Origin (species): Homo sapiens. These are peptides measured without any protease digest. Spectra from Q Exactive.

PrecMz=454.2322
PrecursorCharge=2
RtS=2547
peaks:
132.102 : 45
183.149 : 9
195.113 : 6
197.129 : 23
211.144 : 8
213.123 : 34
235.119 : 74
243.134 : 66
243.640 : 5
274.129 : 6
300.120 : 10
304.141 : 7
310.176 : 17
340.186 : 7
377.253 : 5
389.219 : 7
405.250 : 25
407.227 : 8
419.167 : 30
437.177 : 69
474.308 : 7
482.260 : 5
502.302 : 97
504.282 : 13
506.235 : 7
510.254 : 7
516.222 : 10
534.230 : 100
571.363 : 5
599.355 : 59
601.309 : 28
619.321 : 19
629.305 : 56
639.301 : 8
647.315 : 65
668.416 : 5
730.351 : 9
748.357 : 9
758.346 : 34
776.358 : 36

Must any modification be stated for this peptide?
No modification to report.

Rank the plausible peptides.
HPSDPLEL 0.90; or HPSDPLEI 0.10

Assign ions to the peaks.
132.102 -> y1, 183.149 -> int(PL-CO), 211.144 -> int(PL), 235.119 -> b2, 243.134 -> y2-H2O, 300.120 -> int(PSD), 304.141 -> b3-H2O, 340.186 -> int(PLE), 419.167 -> b4-H2O, 437.177 -> b4, 506.235 -> a5, 510.254 -> int(PSDPL), 516.222 -> b5-H2O, 534.230 -> b5, 619.321 -> a6, 629.305 -> b6-H2O, 639.301 -> int(PSDPLE), 647.315 -> b6, 748.357 -> a7, 758.346 -> b7-H2O, 776.358 -> b7